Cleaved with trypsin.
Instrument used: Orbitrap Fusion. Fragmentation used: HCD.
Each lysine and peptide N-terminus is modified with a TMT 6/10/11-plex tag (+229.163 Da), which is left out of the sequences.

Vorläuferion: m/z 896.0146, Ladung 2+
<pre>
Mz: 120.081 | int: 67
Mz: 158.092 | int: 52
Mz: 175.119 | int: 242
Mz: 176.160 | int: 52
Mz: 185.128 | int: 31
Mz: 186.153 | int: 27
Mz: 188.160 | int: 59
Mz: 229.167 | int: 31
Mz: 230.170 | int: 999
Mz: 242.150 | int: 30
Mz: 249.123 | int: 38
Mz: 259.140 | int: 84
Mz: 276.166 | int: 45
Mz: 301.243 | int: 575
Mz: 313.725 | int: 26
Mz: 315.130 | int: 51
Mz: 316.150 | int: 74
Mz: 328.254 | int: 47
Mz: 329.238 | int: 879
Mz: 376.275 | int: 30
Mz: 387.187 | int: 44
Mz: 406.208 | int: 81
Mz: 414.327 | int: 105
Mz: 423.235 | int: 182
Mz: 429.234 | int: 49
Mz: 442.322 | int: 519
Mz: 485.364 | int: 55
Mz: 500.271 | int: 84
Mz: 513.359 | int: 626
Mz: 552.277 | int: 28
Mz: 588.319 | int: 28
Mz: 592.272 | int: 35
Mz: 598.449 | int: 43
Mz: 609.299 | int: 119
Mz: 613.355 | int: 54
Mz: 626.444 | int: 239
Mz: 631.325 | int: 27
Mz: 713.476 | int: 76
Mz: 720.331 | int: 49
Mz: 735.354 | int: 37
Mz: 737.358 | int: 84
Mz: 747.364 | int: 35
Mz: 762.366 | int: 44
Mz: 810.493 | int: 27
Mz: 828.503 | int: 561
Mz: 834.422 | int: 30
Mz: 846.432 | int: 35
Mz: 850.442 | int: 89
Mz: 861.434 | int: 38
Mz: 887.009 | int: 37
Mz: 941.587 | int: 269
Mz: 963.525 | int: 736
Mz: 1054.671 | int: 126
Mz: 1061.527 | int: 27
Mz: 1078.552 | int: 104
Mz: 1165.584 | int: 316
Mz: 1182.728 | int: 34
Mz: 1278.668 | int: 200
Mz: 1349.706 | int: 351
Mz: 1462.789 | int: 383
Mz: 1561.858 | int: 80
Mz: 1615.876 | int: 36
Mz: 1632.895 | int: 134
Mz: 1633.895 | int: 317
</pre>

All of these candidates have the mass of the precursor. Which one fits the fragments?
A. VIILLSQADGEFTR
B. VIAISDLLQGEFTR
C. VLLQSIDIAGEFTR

Final answer: B, VIAISDLLQGEFTR. Matched fragment ions of the b and y series: 10 for A, 22 for B and 10 for C.

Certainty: 99%
Interpreted peaks: {"175.119": "y1+", "276.166": "y2+", "423.235": "y3+", "552.277": "y4+", "609.299": "y5+", "737.358": "y6+", "850.442": "y7+", "963.525": "y8+", "1078.552": "y9+", "1165.584": "y10+", "1278.668": "y11+", "1349.706": "y12+", "1462.789": "y13+", "329.238": "b1+", "442.322": "b2+", "513.359": "b3+", "626.444": "b4+", "713.476": "b5+", "828.503": "b6+", "941.587": "b7+", "1054.671": "b8+", "1182.728": "b9+", "158.092": "y1-NH3+", "259.140": "y2-NH3+", "406.208": "y3-NH3+", "592.272": "y5-NH3+", "720.331": "y6-NH3+", "1061.527": "y9-NH3+", "631.325": "y11-NH3++", "810.493": "b6-H2O+", "301.243": "a1+", "414.327": "a2+", "485.364": "a3+", "598.449": "a4+", "887.009": "parent-H2O++", "185.128": "IA internal", "242.150": "LQ internal", "249.123": "FT internal", "315.130": "QGE internal", "316.150": "ISD internal", "387.187": "AISD internal", "429.234": "ISDL internal", "120.081": "immonium F", "230.170": "intact tag"}